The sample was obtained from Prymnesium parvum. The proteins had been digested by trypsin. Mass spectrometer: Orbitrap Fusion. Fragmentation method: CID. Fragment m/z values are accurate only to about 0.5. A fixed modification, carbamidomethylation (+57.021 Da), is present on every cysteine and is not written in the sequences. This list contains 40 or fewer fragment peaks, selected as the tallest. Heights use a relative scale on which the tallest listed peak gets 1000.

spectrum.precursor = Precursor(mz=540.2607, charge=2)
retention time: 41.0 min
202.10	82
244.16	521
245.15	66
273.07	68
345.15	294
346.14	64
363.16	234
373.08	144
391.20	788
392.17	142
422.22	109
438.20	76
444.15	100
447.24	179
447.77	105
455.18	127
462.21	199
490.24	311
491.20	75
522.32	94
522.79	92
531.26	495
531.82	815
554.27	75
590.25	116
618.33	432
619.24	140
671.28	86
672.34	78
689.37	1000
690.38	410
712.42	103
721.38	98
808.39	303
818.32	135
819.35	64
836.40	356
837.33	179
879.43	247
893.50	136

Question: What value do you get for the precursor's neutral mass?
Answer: Result 1078.507 Da; calc: (m/z − 1.00728) × 2.

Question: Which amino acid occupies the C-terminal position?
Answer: Lysine (K).

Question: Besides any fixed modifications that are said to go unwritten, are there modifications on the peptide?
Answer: Yes; oxidation on M8.

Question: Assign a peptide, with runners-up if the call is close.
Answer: ADGFAQVM[Oxidation]PK (confidence 99%)

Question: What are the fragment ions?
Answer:
- 244.16: y2
- 490.24: y4
- 618.33: y5
- 689.37: y6
- 345.15: y6++
- 836.40: y7
- 893.50: y8
- 447.24: y8++
- 462.21: b5
- 590.25: b6
- 373.08: b4-H2O
- 444.15: b5-H2O
- 671.28: b7-H2O
- 818.32: b8-H2O
- 363.16: a4
- 391.20: y3 or b4
- 531.26: precursor-H2O++
- 491.20: y4 isotope
- 619.24: y5 isotope
- 690.38: y6 isotope
- 837.33: y7 isotope

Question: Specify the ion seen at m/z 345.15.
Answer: The signal at m/z 345.15 corresponds to y6++, namely the last 6 residues (AQVMPK), charge 2+.

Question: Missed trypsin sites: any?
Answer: Count: 0.

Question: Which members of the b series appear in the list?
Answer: b5 and b6.

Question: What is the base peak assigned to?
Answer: The signal at m/z 689.37 is annotated y6: the last 6 residues (AQVMPK), charge 1+.